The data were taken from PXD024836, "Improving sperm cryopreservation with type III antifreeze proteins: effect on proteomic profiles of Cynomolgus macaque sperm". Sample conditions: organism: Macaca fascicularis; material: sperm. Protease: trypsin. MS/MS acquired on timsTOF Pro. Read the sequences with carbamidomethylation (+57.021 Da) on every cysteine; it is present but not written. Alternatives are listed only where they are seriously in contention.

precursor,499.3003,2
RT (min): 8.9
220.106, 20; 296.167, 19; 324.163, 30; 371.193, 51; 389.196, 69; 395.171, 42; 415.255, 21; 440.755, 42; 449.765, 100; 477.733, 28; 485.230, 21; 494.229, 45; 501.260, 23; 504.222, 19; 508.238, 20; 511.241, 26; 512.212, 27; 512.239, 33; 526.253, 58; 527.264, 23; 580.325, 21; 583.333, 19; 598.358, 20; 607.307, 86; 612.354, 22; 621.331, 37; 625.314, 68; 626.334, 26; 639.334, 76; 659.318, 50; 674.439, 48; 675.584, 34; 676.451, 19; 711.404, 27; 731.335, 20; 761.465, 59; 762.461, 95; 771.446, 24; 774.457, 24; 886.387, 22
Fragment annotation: 674.439 (y6+); 761.465 (y7+ +S); 449.765 (y8++ +H); 324.163 (b3+ +VHS); 512.239 (b5+ +ST); 625.314 (b6+ +L); 440.755 (y8-H2O++); 494.229 (b5-H2O+); 607.307 (b6-H2O+); 296.167 (a3+); 389.196 (int. SSTL)
Proposed peptides:
#1 VHSSTLLIK (prob. 99%)
Molecular formula: C45H80N12O13 | Error: -10.7 ppm | Explained intensity: 40% | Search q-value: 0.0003 | Order taken from the database: S4-T5, L7-K9